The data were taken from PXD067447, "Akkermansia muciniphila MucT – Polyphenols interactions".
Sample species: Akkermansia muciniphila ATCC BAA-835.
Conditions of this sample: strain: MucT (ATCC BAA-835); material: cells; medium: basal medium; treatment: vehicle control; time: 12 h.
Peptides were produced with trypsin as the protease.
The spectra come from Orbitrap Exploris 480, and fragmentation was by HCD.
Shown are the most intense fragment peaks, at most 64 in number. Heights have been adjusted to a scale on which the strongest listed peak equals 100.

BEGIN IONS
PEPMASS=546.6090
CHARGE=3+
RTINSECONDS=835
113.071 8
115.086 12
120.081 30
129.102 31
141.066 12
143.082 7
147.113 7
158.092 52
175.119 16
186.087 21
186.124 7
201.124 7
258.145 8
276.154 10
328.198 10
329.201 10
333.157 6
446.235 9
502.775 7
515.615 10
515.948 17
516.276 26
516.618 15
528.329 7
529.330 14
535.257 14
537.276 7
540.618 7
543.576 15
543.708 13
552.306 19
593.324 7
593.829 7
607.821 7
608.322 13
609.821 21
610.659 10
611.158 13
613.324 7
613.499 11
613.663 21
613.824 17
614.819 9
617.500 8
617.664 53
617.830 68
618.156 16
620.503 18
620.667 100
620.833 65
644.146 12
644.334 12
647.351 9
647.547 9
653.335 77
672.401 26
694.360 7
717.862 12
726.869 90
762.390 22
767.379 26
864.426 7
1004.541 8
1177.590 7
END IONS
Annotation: [(147.113, "y1 +K"), (276.154, "y2 +E"), (1004.541, "y8"), (502.775, "y8²⁺"), (552.306, "y9²⁺ +V"), (609.821, "y10²⁺ +D"), (653.335, "y11²⁺ +S"), (726.869, "y12²⁺ +F"), (762.390, "y13²⁺ +A"), (186.087, "b2 +NA"), (333.157, "b3 +F"), (129.102, "y1-H2O"), (258.145, "y2-H2O"), (644.334, "y5-H2O"), (717.862, "y12-H2O²⁺"), (158.092, "a2"), (120.081, "immonium F")]
Ranking: {"NAFSDVSVREKEEK": "99%"}
Modifications: none; Formula: C69H112N20O26; Error: -0.3 ppm; Matched intensity: 35%; Protein match: Metal dependent phosphohydrolase (Amuc_0264, B2UMF8); Position in protein: 527-540; Residues the ladder does not order: S7-E12